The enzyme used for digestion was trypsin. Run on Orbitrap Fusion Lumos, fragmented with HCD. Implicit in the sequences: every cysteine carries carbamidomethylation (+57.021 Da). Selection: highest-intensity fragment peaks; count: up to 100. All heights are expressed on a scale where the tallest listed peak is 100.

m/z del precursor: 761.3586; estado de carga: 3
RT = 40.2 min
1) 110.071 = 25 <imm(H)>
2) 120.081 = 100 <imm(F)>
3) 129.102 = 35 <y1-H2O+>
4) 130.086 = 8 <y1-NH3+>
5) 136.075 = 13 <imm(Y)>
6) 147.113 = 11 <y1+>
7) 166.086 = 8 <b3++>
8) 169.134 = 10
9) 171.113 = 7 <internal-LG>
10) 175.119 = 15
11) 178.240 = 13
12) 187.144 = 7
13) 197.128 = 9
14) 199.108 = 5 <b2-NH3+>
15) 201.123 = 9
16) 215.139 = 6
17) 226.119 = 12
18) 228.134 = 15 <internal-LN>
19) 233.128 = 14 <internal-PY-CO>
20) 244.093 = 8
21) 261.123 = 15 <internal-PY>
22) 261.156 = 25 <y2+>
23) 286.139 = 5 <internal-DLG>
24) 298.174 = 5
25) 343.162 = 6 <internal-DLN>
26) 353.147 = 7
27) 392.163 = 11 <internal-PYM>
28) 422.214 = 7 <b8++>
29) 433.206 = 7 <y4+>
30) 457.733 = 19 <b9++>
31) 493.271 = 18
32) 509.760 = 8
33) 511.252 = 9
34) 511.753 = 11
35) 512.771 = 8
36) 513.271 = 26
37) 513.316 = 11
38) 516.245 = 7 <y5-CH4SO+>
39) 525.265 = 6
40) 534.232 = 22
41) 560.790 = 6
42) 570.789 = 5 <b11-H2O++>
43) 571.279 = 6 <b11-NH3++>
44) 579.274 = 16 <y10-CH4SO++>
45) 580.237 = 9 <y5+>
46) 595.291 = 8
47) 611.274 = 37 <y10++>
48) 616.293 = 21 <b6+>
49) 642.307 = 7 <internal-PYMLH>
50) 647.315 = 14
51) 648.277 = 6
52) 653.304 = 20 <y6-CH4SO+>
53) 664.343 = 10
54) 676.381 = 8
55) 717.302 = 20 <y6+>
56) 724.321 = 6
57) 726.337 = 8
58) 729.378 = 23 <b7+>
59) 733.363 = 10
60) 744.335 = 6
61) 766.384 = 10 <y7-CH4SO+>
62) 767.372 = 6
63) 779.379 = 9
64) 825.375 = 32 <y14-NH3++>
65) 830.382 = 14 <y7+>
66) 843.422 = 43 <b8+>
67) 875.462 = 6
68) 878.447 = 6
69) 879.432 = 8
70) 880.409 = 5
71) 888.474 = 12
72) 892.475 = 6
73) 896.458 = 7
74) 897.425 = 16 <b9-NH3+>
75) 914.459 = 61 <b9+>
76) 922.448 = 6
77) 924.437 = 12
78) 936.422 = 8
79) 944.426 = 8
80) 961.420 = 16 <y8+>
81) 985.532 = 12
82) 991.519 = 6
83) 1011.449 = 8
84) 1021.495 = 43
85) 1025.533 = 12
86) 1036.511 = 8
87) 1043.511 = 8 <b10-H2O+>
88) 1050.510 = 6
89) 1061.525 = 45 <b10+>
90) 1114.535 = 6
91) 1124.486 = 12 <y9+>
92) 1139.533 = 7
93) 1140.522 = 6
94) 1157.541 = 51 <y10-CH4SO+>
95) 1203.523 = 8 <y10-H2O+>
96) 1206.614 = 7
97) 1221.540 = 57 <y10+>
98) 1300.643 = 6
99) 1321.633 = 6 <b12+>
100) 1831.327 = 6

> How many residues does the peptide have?
Length: 20 residues.

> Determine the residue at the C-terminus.
Residue: lysine (K).

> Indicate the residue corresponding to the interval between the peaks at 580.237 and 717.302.
The separation is 137.065, consistent with histidine (H) at residue mass 137.059.

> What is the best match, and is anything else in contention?
KSDLGDLNAFPYMLHM[Oxidation]GDNK
Estimated confidence: confident

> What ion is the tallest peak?
m/z 120.081 is labelled imm(F), which refers to the immonium ion of phenylalanine.

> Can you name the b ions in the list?
b3, b6, b7, b8, b9, b10 and b12.